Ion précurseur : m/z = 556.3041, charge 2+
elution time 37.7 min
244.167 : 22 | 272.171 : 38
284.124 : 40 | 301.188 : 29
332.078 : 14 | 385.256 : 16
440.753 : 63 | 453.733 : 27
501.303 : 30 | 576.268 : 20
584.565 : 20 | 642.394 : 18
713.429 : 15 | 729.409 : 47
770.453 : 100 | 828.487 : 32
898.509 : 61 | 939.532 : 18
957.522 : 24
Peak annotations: 729.409 (y6), 284.124 (b3), 828.487 (y7), 501.303 (y4), 301.188 (y3), 957.522 (y8), 244.167 (y2), 939.532 (y8-18)
ID: GPEVDIK(lac)GPK (low) / GPEVDLK(lac)GPK (low)
Observed mass: 1110.594 Da

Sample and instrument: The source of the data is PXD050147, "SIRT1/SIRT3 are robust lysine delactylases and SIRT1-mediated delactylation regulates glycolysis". The sample originates from Homo sapiens. Conditions of this sample: strain: HepG2; material: cells; health: hepatoblastoma; genotype: SIRT1 knockout; extract: lysine lactylation peptide enrichment (pan anti-Kla). Digestion of the proteins employed trypsin. Setup: Q Exactive HF, HCD.